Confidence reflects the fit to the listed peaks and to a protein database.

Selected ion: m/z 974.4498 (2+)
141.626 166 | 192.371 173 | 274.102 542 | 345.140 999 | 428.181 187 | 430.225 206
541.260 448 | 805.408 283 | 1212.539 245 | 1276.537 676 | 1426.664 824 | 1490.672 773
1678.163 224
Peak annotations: y10 1276.537; y12 +TI 1490.672; b3 +SGE 274.102; b4 +A 345.140; y10-CH4SO 1212.539; y12-CH4SO 1426.664; b6-H2O 541.260
First choice: SGEAITIDM[Oxidation]FFDDEITK
Match confidence: 90%
Elemental formula: C85H130N18O32S; Precursor mass error: +1.6 ppm; Backbone bonds with an ion: 4 of 16; Species: Flavobacterium johnsoniae; Neutral mass: 1946.885 Da

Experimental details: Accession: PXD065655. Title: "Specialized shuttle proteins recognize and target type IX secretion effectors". This one is from Flavobacterium johnsoniae. Experimental condition: strain: CJ1827 (streptomycin-resistant derivative of ATCC 17061); material: cell lysate; medium: Casitone Yeast Extract (CYE); extract: anti-GFP co-immunoprecipitation after DSSO cross-linking. Digested with trypsin. The measurements were made on Q Exactive Plus. The software merged each recognised isotope cluster into one peak at charge 1.